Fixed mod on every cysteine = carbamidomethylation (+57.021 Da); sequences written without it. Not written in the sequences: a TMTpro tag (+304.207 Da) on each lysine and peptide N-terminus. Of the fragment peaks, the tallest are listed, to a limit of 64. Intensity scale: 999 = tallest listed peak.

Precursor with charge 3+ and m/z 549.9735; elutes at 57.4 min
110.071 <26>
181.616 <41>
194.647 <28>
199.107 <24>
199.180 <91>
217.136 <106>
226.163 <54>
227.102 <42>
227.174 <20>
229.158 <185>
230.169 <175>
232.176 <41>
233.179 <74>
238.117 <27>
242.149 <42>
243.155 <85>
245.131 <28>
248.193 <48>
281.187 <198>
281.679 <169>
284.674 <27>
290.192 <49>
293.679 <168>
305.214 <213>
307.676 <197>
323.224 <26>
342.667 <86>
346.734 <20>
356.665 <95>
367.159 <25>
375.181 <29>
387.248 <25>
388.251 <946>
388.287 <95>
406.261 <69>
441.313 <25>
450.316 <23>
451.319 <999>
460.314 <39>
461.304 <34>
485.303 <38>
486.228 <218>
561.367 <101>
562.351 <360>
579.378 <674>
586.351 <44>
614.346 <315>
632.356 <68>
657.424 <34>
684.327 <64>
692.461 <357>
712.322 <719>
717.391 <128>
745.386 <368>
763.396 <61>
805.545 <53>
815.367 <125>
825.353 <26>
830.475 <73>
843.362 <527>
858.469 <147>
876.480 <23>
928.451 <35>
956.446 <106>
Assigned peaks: 199.107 [int. PE-CO]; 199.180 [int. II-CO]; 217.136 [int. MI-CO]; 226.163 [y1^2+]; 227.102 [int. PE]; 227.174 [int. II]; 242.149 [int. IQ]; 245.131 [int. MI]; 281.679 [y2-NH3^2+]; 290.192 [y2^2+]; 305.214 [whole tag]; 346.734 [y3^2+]; 451.319 [y1]; 485.303 [b2-H3PO4]; 486.228 [b1]; 561.367 [y2-H2O]; 562.351 [y2-NH3]; 579.378 [y2]; 614.346 [b3-H3PO4]; 684.327 [a3]; 692.461 [y3]; 712.322 [b3]; 745.386 [b4-H3PO4]; 805.545 [y4]; 815.367 [a4]; 825.353 [b4-H2O]; 843.362 [b4]; 858.469 [b5-H3PO4]; 928.451 [a5]; 956.446 [b5]
Interpretation: T[+79.9663]PEMIIQK
Probability: 99%
Modified residues: phosphorylation on T1 | Formula: C58[13C]14H125N12[15N]4O22PS | Theoretical neutral mass: 1646.8964 Da | Precursor mass error: +1.4 ppm | Share of listed intensity explained: 65% | Bonds covered: 6 of 7 | Protein: Neuroblast differentiation-associated protein AHNAK (AHNAK, Q09666) | Species: Homo sapiens

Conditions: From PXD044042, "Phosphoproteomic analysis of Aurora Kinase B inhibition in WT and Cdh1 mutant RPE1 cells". Source organism: Homo sapiens. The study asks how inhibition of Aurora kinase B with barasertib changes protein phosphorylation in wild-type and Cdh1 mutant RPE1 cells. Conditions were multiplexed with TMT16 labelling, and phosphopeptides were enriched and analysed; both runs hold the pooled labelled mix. Sample conditions: strain: RPE1; material: cells; tmt mix: wild type and Cdh1 mutant, barasertib and untreated. The peptides come from proteins digested with trypsin. Acquired on Orbitrap Eclipse with HCD.